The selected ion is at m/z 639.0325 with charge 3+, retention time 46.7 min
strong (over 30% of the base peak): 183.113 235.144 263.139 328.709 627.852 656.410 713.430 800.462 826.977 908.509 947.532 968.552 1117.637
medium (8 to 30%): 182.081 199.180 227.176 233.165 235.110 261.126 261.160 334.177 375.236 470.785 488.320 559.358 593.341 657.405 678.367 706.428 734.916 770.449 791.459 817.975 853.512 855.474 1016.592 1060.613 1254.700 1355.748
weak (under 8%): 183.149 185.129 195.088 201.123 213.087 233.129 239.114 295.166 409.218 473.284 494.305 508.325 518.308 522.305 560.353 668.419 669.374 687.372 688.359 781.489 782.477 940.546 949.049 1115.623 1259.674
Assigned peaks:
mz,ion
375.24,y3 +SRI
488.32,y4 +I
559.36,y5 +A
656.41,y6 +P
328.71,y6++
713.43,y7 +G
800.46,y8 +S
947.53,y9 +F
1060.61,y10 +I
1117.64,y11 +G
1254.70,y12 +H
627.85,y12++
1355.75,y13 +T
734.92,y14++ +L
791.46,y15++ +I
826.98,y16++ +A
908.51,y17++ +Y
263.14,b2 +VY
334.18,b3 +A
855.47,b8
968.55,b9 +I
1115.62,b10 +F
1259.67,b12 +SG
669.37,y13-H2O++
817.98,y16-H2O++
235.14,a2
183.11,int(IS-H2O)
185.13,int(AI)
195.09,int(HG)
199.18,int(IL-CO)
201.12,int(IS)
227.18,int(IL)
233.17,int(IF-CO)
235.11,int(YA)
239.11,int(TH)
261.16,int(IF)
409.22,int(LTHG)
Sequence: VYAILTHGIFSGPAISRI, 0.99
Elemental formula: C90H143N23O23; Bond coverage: 15 of 17; Order not fixed by the main ion series: S16-I18

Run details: The sample under study is from Homo sapiens. Conditions of this sample: run type: fraction series; material: cell lysate tryptic digest; method: 2D SCX-RP UHPLC-MS/MS, short gradients; fraction: SCX 500 mM salt step. Fragmentation method: HCD.